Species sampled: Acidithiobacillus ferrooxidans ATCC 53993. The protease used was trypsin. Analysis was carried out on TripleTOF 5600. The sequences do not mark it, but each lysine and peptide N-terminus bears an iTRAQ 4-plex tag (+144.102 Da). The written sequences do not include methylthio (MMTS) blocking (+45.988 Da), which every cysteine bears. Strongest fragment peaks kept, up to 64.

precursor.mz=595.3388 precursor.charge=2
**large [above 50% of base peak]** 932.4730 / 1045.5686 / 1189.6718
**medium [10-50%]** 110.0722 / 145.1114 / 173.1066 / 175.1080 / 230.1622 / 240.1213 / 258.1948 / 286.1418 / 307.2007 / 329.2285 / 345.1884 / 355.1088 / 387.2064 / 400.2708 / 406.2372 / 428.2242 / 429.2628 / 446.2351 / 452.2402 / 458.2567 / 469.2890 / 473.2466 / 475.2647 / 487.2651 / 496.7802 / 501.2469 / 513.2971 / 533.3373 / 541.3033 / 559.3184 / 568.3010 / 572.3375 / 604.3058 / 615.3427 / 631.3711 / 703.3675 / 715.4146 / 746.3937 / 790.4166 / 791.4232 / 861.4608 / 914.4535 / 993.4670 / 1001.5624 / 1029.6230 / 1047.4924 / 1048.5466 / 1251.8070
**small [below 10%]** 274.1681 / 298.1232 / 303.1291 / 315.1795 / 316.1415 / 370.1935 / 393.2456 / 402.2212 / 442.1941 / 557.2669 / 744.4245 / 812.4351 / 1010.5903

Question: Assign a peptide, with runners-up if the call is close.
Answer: IAASVEATAGR - high, 99%

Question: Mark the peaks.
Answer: 145.1114 -> intact tag, 258.1948 -> b1, 329.2285 -> b2, 387.2064 -> y4-NH3, 400.2708 -> b3, 469.2890 -> b4-H2O, 475.2647 -> y5, 604.3058 -> y6, 703.3675 -> y7, 715.4146 -> b6, 790.4166 -> y8, 861.4608 -> y9, 914.4535 -> y10-H2O, 932.4730 -> y10, 1189.6718 -> parent

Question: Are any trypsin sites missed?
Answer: Zero.

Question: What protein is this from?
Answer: Small ribosomal subunit protein uS4 (rpsD, B5EM98), residues 157 to 167.

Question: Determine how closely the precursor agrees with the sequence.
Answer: The m/z calculates to 595.3365, so the error is +3.9 ppm.

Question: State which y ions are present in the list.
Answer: y5, y6, y7, y8, y9 and y10.